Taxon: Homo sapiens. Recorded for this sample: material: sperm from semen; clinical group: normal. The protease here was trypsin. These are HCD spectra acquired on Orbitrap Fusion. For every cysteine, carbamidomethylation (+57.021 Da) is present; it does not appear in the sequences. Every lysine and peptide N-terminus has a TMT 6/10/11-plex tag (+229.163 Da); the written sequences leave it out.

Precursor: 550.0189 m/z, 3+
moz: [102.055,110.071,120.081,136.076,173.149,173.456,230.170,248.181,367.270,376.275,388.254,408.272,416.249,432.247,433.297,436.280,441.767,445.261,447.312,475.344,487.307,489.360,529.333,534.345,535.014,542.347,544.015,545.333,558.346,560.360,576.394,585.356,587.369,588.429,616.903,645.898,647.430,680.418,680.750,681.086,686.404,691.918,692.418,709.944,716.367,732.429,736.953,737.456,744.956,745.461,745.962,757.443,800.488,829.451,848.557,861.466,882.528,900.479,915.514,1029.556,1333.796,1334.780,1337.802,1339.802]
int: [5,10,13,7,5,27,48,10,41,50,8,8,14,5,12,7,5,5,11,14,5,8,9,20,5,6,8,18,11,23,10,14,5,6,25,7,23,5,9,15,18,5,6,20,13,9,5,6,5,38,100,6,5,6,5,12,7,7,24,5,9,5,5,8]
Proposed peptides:
#1 WLGTLDKK: 99%
Modifications: only the fixed ones
Chemical formula: C69[13C]12H133N14[15N]3O18
Calculated mass: 1647.0328 Da
Precursor mass error: +1.2 ppm
Explained intensity: 30%
Backbone bonds with an ion: 5 of 7
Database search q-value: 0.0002
Protein match: Dynein axonemal heavy chain 17 (DNAH17, Q9UFH2)
Organism: Homo sapiens
Measured neutral mass: 1647.035 Da
Peak identities: y1 at 376.275, y2++ at 367.270, y3 at 848.557, y6++ at 560.360, y7++ at 616.903, b1 at 416.249, b2 at 529.333, b5 at 800.488, b6 at 915.514, a1 at 388.254, precursor-H2O+++ at 544.015, intact tag at 230.170